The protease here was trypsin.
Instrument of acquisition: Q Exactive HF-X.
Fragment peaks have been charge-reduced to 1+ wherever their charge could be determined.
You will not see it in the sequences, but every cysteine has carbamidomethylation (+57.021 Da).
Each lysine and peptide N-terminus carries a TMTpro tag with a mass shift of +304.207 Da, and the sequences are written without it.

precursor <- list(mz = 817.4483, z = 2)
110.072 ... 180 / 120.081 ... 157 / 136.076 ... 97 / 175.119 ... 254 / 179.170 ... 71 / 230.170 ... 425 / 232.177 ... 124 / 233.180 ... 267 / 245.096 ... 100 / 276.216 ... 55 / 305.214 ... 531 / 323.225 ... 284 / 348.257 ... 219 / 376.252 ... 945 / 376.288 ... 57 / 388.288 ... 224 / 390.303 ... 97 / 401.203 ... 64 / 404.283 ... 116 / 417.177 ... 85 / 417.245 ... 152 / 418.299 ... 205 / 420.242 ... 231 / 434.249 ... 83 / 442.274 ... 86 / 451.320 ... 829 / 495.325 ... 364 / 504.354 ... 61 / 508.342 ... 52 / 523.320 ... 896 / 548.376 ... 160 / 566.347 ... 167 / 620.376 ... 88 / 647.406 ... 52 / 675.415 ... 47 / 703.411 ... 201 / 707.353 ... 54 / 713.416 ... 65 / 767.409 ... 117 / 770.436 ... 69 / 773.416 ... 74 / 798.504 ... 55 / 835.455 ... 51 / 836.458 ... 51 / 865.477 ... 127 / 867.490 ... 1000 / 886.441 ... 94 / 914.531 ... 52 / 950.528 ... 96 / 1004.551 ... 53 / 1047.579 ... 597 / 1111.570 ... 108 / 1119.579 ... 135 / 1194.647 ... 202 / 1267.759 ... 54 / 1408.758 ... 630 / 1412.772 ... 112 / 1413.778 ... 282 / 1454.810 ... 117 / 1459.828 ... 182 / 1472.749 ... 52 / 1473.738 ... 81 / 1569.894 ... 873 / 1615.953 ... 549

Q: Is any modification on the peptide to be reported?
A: Yes, it carries oxidation on M4.

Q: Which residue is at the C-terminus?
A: Lysine [K].

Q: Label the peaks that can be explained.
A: y1 +K (451.320); y2 +D (566.347); y3 +F (713.416); y4 +G (770.436); y5 +P (867.490); y5^2 (434.249); y7 +PM(ox) (1111.570); b1 +A (376.252); b2 +F (523.320); b3 +P (620.376); b4 +M(ox) (767.409); y6-CH4SO (950.528); y7-CH4SO (1047.579); y8-CH4SO (1194.647); b4-CH4SO (703.411); b7-CH4SO (1004.551); b8-CH4SO (1119.579); a1 (348.257); a2 (495.325); PGFD internal (417.177); Imm-F (120.081); intact tag (305.214)

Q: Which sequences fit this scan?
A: AFPM(ox)PGFDK - high, 99%

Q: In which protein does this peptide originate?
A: Serine hydroxymethyltransferase (SHMT2, A0A9F2QUC1), residues 493 to 501.

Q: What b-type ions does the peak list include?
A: b1, b2, b3 and b4.

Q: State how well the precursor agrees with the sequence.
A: The m/z calculates to 817.4488, so the error is -0.6 ppm.